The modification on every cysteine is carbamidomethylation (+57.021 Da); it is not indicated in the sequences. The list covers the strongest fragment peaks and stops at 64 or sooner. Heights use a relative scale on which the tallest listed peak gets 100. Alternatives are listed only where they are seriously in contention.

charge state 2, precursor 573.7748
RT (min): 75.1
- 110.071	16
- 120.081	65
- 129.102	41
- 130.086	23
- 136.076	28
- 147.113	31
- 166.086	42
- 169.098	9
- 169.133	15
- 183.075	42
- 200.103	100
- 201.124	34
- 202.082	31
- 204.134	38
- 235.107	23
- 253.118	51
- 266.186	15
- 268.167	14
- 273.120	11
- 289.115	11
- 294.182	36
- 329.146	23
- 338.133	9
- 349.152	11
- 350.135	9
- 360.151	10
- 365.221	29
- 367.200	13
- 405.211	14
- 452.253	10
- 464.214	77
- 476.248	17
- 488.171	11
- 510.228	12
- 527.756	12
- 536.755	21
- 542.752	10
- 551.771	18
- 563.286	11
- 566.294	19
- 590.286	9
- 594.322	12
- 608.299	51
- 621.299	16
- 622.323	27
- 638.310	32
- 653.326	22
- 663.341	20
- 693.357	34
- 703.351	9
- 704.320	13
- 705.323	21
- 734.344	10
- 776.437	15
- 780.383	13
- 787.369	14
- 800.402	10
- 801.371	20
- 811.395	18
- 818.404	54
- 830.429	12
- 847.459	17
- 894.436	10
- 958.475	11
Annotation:
166.09 y1 +F
253.12 y2 +S
818.40 y8
200.10 b2 +AQ
329.15 b3 +E
622.32 b6 +PPV
693.36 b7 +A
780.38 b8 +S
894.44 b9 +N
235.11 y2-H2O
349.15 y3-H2O
350.14 y3-NH3
704.32 y7-NH3
801.37 y8-NH3
183.08 b2-NH3
594.32 a6
268.17 int PVA
273.12 int ASN
289.12 int SNS
294.18 int PPV
360.15 int ASNS
365.22 int PPVA
452.25 int PPVAS
566.29 int PPVASN
120.08 Imm-F
Candidates, best first:
  AQEPPVASNSF (prob. 99%)
PTMs: none
Molecular formula: C50H75N13O18
Error: -0.2 ppm
Backbone bonds with an ion: 7 of 10
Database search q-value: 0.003
Source protein: Dihydrolipoyllysine-residue succinyltransferase component of 2-oxoglutarate dehydrogenase complex, mitochondrial (KGD2, P19262)
Protein positions: 218-228
Neutral mass: 1145.535 Da
Termini: one end was not made by the enzyme
Stretches of unproven order: A1-Q2, P4-V6

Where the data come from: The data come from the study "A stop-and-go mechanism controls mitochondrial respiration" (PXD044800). This sample is of Saccharomyces cerevisiae origin. Recorded for this sample: material: mitochondria. The peptides come from proteins digested with trypsin. Analysis was carried out on Orbitrap Exploris 480.